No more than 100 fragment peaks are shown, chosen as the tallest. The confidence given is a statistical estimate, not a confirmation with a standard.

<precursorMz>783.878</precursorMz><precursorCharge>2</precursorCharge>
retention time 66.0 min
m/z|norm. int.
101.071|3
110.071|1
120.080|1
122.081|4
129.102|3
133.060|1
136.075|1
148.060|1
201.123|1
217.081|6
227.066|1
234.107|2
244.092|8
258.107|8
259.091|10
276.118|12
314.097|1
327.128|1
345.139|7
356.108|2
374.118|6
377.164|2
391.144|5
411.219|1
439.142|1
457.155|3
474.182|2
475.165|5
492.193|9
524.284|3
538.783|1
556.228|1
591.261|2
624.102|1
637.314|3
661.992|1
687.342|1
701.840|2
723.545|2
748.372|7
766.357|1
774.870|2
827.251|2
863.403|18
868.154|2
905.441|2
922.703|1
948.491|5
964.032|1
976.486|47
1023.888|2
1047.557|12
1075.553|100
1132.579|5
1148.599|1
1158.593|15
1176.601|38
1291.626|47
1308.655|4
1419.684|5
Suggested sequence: APFRFEDLVTDQE 99%
Molecular formula: C70H103N17O24
Calculated mass: 1565.7362 Da
Share of listed intensity explained: 87%
Bond coverage: 7 of 12
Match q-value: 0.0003
Source protein: CRTAM protein (CRTAM, A7YWT5)
Position in protein: 209-221
Protein's organism: Bos taurus
Measured neutral mass: 1565.741 Da
Order taken from the database: A1-E6
Fragment matches: y1 at 148.060; y2 at 276.118; y3 at 391.144; y4 at 492.193; y5 at 591.261; b6 at 748.372; b7 at 863.403; b8 at 976.486; b9 at 1075.553; b10 at 1176.601; b11 at 1291.626; b12 at 1419.684; y2-H2O at 258.107; y2-NH3 at 259.091; y3-NH3 at 374.118; y4-H2O at 474.182; y4-NH3 at 475.165; b10-H2O at 1158.593; b11-H2O++ at 637.314; a8 at 948.491; a9 at 1047.557; a10 at 1148.599; precursor-H2O++ at 774.870; internal VT at 201.123; internal TD at 217.081; internal DQ at 244.092; internal TDQ-H2O at 327.128; internal TDQ at 345.139; immonium Q at 101.071; immonium F at 120.080

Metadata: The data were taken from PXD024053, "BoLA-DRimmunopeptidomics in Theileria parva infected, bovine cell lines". The sample was taken from Bos taurus. The analysis was done without digesting the sample with a protease.